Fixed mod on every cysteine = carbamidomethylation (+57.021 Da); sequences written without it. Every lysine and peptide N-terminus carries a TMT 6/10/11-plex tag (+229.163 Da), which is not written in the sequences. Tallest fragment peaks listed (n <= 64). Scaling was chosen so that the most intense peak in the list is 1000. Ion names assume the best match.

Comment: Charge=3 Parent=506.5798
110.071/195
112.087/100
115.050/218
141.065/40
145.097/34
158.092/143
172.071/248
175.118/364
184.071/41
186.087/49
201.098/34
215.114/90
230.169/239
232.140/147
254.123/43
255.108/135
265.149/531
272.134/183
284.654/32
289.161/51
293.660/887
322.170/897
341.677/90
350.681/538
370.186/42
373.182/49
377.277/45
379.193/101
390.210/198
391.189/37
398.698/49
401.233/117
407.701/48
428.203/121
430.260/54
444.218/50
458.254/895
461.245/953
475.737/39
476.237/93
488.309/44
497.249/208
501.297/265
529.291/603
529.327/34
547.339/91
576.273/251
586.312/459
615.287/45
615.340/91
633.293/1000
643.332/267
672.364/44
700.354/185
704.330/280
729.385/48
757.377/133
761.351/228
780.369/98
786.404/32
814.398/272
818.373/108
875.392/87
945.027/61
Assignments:
112.087: Imm-R-NH3
115.050: internal-GG
158.092: y1-NH3+
172.071: internal-GGG
175.118: y1+
186.087: internal-GGA
230.169: cleaved tag
272.134: y2-NH3+
289.161: y2+
373.182: y3-NH3+
390.210: y3+
401.233: b3+
430.260: a4+
444.218: y4-NH3+
458.254: b4+
461.245: y4+
501.297: a5+
529.291: b5+
576.273: y5+
586.312: b6+
615.287: y6-H2O+
615.340: a7+
633.293: y6+
643.332: b7+
672.364: a8+
700.354: b8+
704.330: y7+
729.385: a9+
757.377: b9+
761.351: y8+
786.404: a10+
814.398: b10+
818.373: y9+
875.392: y10+
Best candidate: GGGGAGGGGGAGDATNR (almost certain, 99%)
Molecular formula: C55[13C]4H97N22[15N]O24
Precursor error: -0.4 ppm
Matched intensity: 63%
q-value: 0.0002
Neutral mass: 1516.718 Da

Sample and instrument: This sample is of Chlamydomonas reinhardtii origin. Recorded for this sample: method: TMT 6-plex, Q Exactive Plus. Protease used: trypsin. Fragmentation was done with HCD.